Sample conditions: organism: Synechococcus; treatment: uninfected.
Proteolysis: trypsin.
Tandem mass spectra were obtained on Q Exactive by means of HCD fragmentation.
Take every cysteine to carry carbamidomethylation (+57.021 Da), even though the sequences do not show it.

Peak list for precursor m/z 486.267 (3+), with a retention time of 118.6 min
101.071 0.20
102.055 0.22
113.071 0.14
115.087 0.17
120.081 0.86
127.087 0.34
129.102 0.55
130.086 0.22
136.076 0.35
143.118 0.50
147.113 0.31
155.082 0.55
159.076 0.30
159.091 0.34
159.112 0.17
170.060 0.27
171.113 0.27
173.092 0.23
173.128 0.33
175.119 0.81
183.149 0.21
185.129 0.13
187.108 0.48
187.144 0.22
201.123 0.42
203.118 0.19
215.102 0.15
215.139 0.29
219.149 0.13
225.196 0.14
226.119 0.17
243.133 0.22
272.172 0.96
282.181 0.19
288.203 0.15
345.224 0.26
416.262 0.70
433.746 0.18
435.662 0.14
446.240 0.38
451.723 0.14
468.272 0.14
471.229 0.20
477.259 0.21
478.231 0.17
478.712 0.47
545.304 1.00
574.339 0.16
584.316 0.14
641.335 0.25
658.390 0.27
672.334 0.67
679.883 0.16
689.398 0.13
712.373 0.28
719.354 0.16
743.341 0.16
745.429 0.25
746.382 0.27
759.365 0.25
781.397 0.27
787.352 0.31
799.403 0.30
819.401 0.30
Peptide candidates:
1. GRQELGASLEAAVR (near certain)
Modified residues: none; Calculated monoisotopic mass: 1455.7794 Da; Matched intensity: 26%; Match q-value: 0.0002; Order not fixed by the main ion series: G1-E4, A12-V13
Fragment assignments: 175.119 is y1, 345.224 is y3, 416.262 is y4, 545.304 is y5, 658.390 is y6, 745.429 is y7, 471.229 is b4, 584.316 is b5, 641.335 is b6, 712.373 is b7, 799.403 is b8, 781.397 is b8-H2O, 101.071 is imm(Q), 102.055 is imm(E)